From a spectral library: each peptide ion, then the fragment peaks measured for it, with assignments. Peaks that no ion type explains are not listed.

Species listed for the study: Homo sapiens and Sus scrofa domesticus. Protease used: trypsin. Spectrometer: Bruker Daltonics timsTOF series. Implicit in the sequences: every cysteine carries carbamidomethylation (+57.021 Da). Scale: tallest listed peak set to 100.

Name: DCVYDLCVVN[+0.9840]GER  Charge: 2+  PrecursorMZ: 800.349
276.07 | 24% b2
343.18 | 7% y3-H2O
361.18 | 37% y3
375.14 | 100% b3
476.21 | 92% y4
538.20 | 27% b4
575.28 | 50% y5
613.29 | 9% y10 2+
635.22 | 25% b5-H2O
653.23 | 47% b5
674.36 | 9% y6
766.32 | 45% b6
834.39 | 79% y7
926.34 | 11% b7
947.47 | 35% y8
1062.49 | 17% y9
1225.55 | 27% y10
Match confidence: high